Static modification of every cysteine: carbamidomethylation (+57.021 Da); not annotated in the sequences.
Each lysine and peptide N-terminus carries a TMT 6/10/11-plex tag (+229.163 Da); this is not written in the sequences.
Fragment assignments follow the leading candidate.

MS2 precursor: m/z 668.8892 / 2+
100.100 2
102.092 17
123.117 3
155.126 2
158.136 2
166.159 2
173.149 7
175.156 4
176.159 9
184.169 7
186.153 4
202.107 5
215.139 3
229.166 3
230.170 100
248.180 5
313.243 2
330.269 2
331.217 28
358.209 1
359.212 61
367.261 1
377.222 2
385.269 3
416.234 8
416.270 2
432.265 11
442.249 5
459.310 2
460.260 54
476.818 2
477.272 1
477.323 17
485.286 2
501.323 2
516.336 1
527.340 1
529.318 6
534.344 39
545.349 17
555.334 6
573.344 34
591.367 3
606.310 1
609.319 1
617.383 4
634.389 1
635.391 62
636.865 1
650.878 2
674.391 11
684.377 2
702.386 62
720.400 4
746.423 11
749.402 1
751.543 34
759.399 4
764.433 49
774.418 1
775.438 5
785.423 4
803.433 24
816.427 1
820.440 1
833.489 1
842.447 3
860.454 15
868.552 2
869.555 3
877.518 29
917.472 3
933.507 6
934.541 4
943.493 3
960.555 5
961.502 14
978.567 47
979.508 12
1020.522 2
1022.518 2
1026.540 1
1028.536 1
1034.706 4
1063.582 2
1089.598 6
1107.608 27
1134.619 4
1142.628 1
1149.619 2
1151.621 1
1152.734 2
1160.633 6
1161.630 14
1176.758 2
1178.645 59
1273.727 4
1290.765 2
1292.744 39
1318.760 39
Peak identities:
477.323,y2 +TK
534.344,y3 +G
635.391,y4 +T
764.433,y5 +E
877.518,y6 +I
978.567,y7 +T
359.212,b1 +E
460.260,b2 +T
573.344,b3 +I
702.386,b4 +E
803.433,b5 +T
860.454,b6 +G
961.502,b7 +T
459.310,y2-H2O
516.336,y3-H2O
617.383,y4-H2O
746.423,y5-H2O
960.555,y7-H2O
442.249,b2-H2O
555.334,b3-H2O
684.377,b4-H2O
785.423,b5-H2O
842.447,b6-H2O
943.493,b7-H2O
331.217,a1
432.265,a2
545.349,a3
674.391,a4
775.438,a5
933.507,a7
215.139,int. TI
230.170,intact tag
Possible identities:
#1 ETIETGTK: 0.99
Chemical formula: C52[13C]8H103N11[15N]2O20 | Monoisotopic mass: 1335.7651 Da | Precursor mass error: -1.0 ppm | Bonds covered: 7 of 7 | Organism: Staphylococcus aureus | Observed mass: 1335.764 Da

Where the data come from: This one is from Staphylococcus aureus. Protein digestion was performed with trypsin. What were the spectra measured on? Q Exactive.